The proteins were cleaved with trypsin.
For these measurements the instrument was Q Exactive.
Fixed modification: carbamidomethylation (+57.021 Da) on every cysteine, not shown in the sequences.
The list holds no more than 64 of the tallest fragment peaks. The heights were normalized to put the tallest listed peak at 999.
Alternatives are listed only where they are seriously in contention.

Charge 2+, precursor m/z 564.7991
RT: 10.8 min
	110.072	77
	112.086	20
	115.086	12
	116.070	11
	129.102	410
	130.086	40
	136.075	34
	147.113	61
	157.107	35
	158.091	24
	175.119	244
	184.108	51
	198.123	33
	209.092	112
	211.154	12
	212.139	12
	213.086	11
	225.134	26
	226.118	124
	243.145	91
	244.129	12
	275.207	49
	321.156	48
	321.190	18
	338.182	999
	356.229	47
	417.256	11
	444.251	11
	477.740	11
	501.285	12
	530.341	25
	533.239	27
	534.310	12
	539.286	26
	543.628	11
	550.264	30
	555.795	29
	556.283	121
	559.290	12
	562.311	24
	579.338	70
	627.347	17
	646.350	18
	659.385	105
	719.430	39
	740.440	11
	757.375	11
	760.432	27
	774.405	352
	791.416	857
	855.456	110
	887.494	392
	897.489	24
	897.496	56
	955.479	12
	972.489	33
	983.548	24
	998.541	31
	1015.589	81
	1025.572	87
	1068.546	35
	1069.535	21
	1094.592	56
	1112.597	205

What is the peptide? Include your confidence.
1. RVSVHPDYR: 98%

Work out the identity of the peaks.
110.072 [Imm-H], 112.086 [Imm-R-NH3], 136.075 [Imm-Y], 157.107 [y1-H2O], 158.091 [y1-NH3], 175.119 [y1], 213.086 [int PD], 321.156 [y2-NH3], 338.182 [y2], 477.740 [b8^2], 533.239 [y4-NH3], 550.264 [y4], 555.795 [prec-H2O^2], 556.283 [prec-NH3^2], 562.311 [b5-NH3], 579.338 [b5], 791.416 [b7], 972.489 [y8]

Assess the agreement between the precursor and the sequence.
The calculated m/z equals 564.7991; accordingly, the error equals +0.1 ppm.

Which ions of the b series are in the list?
b5, b7 and b8.

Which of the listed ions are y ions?
y1, y2, y4 and y8.